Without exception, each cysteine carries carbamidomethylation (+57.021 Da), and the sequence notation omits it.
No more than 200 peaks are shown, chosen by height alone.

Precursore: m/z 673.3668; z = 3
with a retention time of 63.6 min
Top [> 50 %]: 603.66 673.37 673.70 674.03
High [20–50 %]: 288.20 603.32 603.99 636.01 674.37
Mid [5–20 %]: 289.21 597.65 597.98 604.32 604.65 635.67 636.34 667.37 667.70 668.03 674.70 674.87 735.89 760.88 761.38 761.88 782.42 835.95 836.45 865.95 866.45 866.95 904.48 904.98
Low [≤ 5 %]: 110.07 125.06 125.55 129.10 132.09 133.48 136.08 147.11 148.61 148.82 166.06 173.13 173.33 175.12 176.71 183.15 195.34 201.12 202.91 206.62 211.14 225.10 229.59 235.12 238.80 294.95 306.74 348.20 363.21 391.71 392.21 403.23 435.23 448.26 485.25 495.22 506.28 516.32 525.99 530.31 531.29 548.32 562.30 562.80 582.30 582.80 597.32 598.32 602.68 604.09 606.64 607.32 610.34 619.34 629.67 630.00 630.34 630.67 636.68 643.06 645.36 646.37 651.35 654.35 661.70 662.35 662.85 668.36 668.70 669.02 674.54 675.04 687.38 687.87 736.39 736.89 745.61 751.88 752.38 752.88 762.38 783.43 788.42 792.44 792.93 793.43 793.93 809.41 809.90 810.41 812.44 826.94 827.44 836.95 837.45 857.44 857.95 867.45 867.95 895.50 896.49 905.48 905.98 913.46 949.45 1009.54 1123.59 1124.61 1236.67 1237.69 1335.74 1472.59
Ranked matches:
1. IPHSIFSLNNLHELDLR (99%)
Formula: C91H144N26O26; Calculated mass: 2017.0745 Da; Mass error: +2.0 ppm; Explained intensity: 84%; Backbone bonds with an ion: 16 of 16; From protein: Volume-regulated anion channel subunit LRRC8B (LRRC8B, Q6P9F7); Position in protein: 600-616; Protein's organism: Homo sapiens; Order not shown by the fragments: none
Fragment matches: 110.07 = immonium H; 173.13 = int. SI-28; 175.12 = y1; 183.15 = a2; 201.12 = int. SI; 211.14 = b2; 225.10 = int. HS; 235.12 = int. PH; 288.20 = y2; 289.21 = y2 M+1; 348.20 = b3; 391.71 = b7(2+); 392.21 = b7(2+) M+1; 403.23 = y3; 435.23 = b4; 448.26 = b8(2+); 485.25 = int. HSIF; 495.22 = int. HELD; 516.32 = y4; 530.31 = b5-18; 548.32 = b5; 562.30 = b10(2+); 582.30 = int. PHSIF; 603.32 = y15(3+); 603.66 = y15(3+) M+1; 603.99 = y15(3+) M+2; 604.32 = y15(3+) M+3; 635.67 = y16(3+); 636.01 = y16(3+) M+1; 636.34 = y16(3+) M+2; 636.68 = y16(3+) M+3; 645.36 = y5; 646.37 = y5 M+1; 662.35 = y11(2+); 662.85 = y11(2+) M+1; 667.37 = precursor-18(3+); 667.70 = precursor-17(3+); 668.03 = precursor-17(3+) M+1; 668.36 = precursor-17(3+) M+2; 668.70 = precursor-17(3+) M+3; 673.37 = precursor(3+); 673.70 = precursor(3+) M+1; 674.03 = precursor(3+) M+2; 674.37 = precursor(3+) M+3; 687.38 = b12(2+); 735.89 = y12(2+); 736.39 = y12(2+) M+1; 736.89 = y12(2+) M+2; 751.88 = b13(2+); 752.38 = b13(2+) M+1; 782.42 = b7; 792.44 = y13(2+); 826.94 = y14-18(2+); 827.44 = y14-17(2+); 835.95 = y14(2+); 836.45 = y14(2+) M+1; 836.95 = y14(2+) M+2; 837.45 = y14(2+) M+3; 857.44 = b15-17(2+); 865.95 = b15(2+); 866.45 = b15(2+) M+1; 866.95 = b15(2+) M+2; 867.45 = b15(2+) M+3; 895.50 = b8; 904.48 = y15(2+); 904.98 = y15(2+) M+1; 905.48 = y15(2+) M+2; 905.98 = y15(2+) M+3; 1009.54 = b9; 1123.59 = b10; 1236.67 = b11; 1237.69 = b11 M+1

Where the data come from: Biological source: Homo sapiens. Proteins were digested with trypsin. Precursors were fragmented using HCD.